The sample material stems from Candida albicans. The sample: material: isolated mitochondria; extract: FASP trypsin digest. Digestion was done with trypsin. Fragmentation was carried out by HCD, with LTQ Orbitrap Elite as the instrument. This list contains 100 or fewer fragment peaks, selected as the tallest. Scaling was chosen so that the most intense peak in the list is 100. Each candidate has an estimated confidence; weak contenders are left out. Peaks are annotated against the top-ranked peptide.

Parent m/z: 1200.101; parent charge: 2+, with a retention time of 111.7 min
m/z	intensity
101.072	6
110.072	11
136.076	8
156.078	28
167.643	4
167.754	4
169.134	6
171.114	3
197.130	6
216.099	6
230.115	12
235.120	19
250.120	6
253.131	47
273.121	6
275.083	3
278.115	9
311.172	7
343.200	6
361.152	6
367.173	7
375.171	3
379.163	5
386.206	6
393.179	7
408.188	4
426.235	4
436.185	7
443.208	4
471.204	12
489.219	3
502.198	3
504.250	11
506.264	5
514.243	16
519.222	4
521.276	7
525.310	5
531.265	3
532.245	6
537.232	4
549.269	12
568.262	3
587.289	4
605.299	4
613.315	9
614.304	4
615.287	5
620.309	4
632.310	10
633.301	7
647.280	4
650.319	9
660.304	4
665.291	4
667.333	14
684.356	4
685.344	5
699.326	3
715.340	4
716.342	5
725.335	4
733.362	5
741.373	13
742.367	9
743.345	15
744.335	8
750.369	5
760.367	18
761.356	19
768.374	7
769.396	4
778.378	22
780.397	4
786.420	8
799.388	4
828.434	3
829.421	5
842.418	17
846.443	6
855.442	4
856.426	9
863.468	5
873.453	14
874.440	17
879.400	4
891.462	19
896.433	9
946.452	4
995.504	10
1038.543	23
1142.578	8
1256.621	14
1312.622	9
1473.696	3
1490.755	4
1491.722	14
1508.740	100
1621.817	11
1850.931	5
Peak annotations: [(101.072, "Imm-Q"), (110.072, "Imm-H"), (136.076, "Imm-Y"), (156.078, "y(1)"), (169.134, "PV-CO internal"), (171.114, "b(2)"), (197.130, "PV internal"), (216.099, "TN internal"), (230.115, "TQ internal"), (235.120, "y(2)-H2O"), (250.120, "NY-CO internal"), (253.131, "y(2)"), (273.121, "GTN internal"), (275.083, "NC[+57.0215] internal"), (278.115, "NY internal"), (311.172, "PVN internal"), (343.200, "TQI internal"), (361.152, "TNY-H2O internal"), (367.173, "y(3)"), (375.171, "YTQ-H2O internal"), (379.163, "TNY internal"), (386.206, "b(4)"), (393.179, "YTQ internal"), (426.235, "PVTGA internal"), (436.185, "GTNY internal"), (471.204, "PVNC[+57.0215] internal"), (506.264, "YTQI internal"), (514.243, "y(4)"), (521.276, "a(5)"), (525.310, "PVTGAV internal"), (531.265, "b(5)-H2O"), (532.245, "b(5)-NH3"), (549.269, "b(5)"), (568.262, "PVNC[+57.0215]P internal"), (613.315, "y(5)"), (632.310, "b(6)-H2O"), (650.319, "b(6)"), (684.356, "y(6)"), (741.373, "y(7)"), (760.367, "b(7)-H2O"), (761.356, "b(7)-NH3"), (778.378, "b(7)"), (842.418, "y(8)"), (863.468, "a(8)"), (873.453, "b(8)-H2O"), (874.440, "b(8)-NH3"), (891.462, "b(8)"), (1038.543, "y(10)"), (1312.622, "y(12)"), (1491.722, "y(14)-NH3"), (1508.740, "y(14)"), (1621.817, "y(15)"), (1850.931, "y(17)")]
Candidate peptides:
1. LGTNYTQIPVNC[+57.0215]PVTGAVFNPH, probability 0.99
Modified residues: carbamidomethylation on C12
Formula: C107H163N29O32S
Monoisotopic mass: 2398.1740 Da
Share of listed intensity explained: 70%
Bonds covered: 16 of 21
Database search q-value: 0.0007
Protein: Peroxisomal catalase (CAT1, O13289)
Location: 344-365
Protein's organism: Candida albicans
Neutral mass: 2398.187 Da
Peptide ends: one end was not made by the enzyme
Order not fixed by the main ion series: L1-G2, T3-N4, P9-V10, N11-C12, P13-V14